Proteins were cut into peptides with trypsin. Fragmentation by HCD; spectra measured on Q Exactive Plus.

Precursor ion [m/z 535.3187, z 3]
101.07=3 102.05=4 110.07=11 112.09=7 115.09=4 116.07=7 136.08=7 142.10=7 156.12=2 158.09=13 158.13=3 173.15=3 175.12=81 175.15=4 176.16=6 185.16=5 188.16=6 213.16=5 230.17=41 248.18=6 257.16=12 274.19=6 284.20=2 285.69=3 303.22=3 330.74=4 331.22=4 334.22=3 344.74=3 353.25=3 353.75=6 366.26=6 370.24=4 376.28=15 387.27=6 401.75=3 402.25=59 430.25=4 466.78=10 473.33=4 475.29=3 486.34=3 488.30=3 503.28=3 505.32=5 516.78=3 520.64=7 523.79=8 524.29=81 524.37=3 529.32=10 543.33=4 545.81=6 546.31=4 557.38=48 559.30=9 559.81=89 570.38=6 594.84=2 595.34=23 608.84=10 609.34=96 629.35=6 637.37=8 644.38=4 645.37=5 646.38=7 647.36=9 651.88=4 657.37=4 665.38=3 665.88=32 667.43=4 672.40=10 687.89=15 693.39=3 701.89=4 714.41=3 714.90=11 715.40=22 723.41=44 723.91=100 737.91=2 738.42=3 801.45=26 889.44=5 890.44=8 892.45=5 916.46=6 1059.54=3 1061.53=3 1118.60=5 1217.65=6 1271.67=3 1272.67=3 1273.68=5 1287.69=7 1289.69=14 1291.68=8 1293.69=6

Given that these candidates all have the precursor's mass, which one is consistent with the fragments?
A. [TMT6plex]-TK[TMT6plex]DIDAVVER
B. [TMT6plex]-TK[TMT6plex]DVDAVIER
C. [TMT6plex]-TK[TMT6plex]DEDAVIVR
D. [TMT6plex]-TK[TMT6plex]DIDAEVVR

Best fit: C

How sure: firm
Explained peaks: b7++ (609.34), b6++ (559.81), b5++ (524.29), y1+ (175.12), b3++ (402.25), y5+ (557.38), intact tag (230.17), b8++ (665.88), y7+ (801.45), y1-NH3+ (158.09), y2-NH3+ (257.16), parent-H2O+++ (529.32), y6+ (672.40), b4++ (466.78), y9++ (637.37), imm(R-NH3) (112.09), y2+ (274.19), y3+ (387.27), b6+ (1118.60), internal VI-CO (185.16), internal VI (213.16), imm(E) (102.05), b1+ (331.22), b8-NH3++ (657.37), y3-NH3+ (370.24), b2++ (344.74), y4+ (486.34), a1+ (303.22), internal AVI (284.20)